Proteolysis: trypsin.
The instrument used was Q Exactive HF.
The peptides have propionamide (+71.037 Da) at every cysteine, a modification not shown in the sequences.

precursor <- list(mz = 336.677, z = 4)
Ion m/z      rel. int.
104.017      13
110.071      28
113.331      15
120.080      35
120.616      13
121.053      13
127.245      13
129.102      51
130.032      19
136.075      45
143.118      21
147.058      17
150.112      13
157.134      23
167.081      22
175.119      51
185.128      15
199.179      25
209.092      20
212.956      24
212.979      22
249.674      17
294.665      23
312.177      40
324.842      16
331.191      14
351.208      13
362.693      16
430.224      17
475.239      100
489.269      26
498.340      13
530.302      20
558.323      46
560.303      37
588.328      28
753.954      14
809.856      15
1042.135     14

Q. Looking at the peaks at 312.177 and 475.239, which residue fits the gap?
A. Gap of 163.062 observed, consistent with residue mass 163.063 for tyrosine (Y).

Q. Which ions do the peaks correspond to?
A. 175.119 [y_1], 312.177 [y_2], 475.239 [y_3], 588.328 [y_4], 294.665 [y_4++], 351.208 [y_5++], 324.842 [y_7+++], 110.071 [imm H], 136.075 [imm Y]

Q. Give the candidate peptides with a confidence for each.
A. NKEPCLLYHR
Confidence: firm, 99%

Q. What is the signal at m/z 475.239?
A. m/z 475.239 is assigned as y_3, that is, the last 3 residues (YHR), charge 1+.

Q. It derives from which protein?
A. Ectonucleotide pyrophosphatase/phosphodiesterase family member 3 (ENPP3, P15396), residues 618 to 627.

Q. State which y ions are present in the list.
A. y1, y2, y3, y4, y5 and y7.

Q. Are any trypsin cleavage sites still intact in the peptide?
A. Missed after K2; count 1.